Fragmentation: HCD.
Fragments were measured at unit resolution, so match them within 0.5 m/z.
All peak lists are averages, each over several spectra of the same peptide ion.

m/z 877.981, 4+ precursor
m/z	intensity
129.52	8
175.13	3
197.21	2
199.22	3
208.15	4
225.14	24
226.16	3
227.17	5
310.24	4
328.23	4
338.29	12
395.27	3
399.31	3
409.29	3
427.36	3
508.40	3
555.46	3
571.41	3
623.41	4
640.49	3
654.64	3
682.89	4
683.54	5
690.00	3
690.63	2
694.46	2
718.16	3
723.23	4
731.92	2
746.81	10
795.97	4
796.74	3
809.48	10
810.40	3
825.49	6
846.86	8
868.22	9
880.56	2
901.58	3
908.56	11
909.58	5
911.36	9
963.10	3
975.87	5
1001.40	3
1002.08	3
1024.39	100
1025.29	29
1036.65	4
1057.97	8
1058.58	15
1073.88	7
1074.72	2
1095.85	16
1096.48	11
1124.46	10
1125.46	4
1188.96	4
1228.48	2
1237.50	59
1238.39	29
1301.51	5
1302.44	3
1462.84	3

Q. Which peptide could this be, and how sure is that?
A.
1. SHLGLDADVKPETVPEETVLAVAEVLRPSPALR: 99%

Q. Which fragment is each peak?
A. 175.13 = y1, 197.21 = a2, 225.14 = b2, 310.24 = a3, 338.29 = b3, 395.27 = b4, 508.40 = b5, 640.49 = y6, 654.64 = y12++, 690.00 = y13++, 694.46 = b7, 731.92 = b14++, 746.81 = y14++, 809.48 = b8, 810.40 = b8 isotope, 880.56 = a9, 908.56 = b9, 911.36 = y17++, 975.87 = y18++, 1024.39 = y19++, 1036.65 = b10, 1057.97 = y30+++ or b20-NH3++, 1073.88 = y20++, 1095.85 = y31+++, 1124.46 = y21++, 1188.96 = y22++, 1237.50 = y23++, 1301.51 = y24++, 1462.84 = b14

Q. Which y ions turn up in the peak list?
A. y1, y6, y12, y13, y14, y17, y18, y19, y20, y21, y22, y23, y24 and y31.